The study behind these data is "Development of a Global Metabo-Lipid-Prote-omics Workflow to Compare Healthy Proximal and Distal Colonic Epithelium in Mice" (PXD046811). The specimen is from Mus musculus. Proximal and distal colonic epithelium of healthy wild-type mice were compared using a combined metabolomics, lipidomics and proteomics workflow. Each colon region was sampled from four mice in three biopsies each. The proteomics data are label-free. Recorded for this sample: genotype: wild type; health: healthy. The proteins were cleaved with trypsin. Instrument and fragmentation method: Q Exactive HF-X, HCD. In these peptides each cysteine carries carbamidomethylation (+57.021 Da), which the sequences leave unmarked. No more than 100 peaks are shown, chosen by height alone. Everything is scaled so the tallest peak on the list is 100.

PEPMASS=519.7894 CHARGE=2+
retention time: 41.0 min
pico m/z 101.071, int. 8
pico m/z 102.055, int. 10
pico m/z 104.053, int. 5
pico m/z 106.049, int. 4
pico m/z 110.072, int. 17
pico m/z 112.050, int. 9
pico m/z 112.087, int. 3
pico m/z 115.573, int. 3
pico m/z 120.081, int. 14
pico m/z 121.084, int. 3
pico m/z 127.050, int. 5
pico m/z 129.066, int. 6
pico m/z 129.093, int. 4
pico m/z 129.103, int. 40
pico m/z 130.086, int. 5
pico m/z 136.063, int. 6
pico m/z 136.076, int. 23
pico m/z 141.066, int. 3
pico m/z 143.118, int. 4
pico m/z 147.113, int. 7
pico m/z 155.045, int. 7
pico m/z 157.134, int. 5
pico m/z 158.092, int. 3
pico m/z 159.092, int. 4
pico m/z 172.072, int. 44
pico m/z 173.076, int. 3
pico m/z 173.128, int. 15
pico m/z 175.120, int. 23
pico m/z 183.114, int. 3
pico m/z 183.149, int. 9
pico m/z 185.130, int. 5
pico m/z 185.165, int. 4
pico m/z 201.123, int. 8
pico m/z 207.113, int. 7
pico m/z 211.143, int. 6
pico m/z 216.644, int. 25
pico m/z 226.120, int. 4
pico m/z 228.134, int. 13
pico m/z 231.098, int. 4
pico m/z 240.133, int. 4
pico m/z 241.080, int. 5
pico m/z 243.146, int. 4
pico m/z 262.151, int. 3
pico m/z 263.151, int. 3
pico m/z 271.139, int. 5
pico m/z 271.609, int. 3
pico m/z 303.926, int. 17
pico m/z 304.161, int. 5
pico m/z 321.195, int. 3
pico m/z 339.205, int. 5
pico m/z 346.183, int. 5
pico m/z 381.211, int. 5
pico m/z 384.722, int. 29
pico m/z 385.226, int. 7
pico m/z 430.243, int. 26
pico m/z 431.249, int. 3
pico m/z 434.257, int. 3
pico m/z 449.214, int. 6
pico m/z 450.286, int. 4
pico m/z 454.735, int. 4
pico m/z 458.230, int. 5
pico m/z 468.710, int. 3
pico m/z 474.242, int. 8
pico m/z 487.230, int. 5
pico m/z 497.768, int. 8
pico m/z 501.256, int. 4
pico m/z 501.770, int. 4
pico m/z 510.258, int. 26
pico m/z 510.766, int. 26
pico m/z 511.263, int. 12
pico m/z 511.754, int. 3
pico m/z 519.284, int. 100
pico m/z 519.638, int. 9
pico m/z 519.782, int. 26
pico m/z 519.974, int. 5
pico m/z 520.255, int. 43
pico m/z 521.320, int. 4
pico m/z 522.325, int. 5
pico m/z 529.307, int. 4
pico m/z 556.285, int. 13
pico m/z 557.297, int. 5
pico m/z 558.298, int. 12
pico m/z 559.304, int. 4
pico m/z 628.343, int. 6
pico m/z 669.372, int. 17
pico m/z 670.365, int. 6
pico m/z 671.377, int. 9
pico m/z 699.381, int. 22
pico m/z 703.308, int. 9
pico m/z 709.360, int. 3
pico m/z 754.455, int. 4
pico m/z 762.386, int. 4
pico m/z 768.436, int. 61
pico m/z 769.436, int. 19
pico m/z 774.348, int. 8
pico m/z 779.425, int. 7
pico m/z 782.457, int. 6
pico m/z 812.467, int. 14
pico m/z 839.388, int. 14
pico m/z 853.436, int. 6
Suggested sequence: GNVPLQPSAR
Confidence: very strong, 99%
Chemical formula: C44H75N15O14 | Mass error: +2.4 ppm | Bonds covered: 6 of 9 | From protein: Myosin light chain kinase, smooth muscle (Mylk, Q6PDN3) | Organism: Mus musculus | Neutral mass: 1037.564 Da | Residues whose order the peaks leave open: G1-N2, P7-A9
What each peak is: 101.071 immonium Q | 112.087 immonium R-NH3 | 155.045 b2-NH3 | 158.092 y1-NH3 | 172.072 b2 | 173.076 b2 13C | 175.120 y1 | 243.146 a3 | 271.139 b3 | 339.205 int. PLQ | 384.722 y7^2 | 385.226 y7^2 13C | 430.243 y4 | 431.249 y4 13C | 434.257 y8^2 | 558.298 y5 | 559.304 y5 13C | 671.377 y6 | 768.436 y7 | 769.436 y7 13C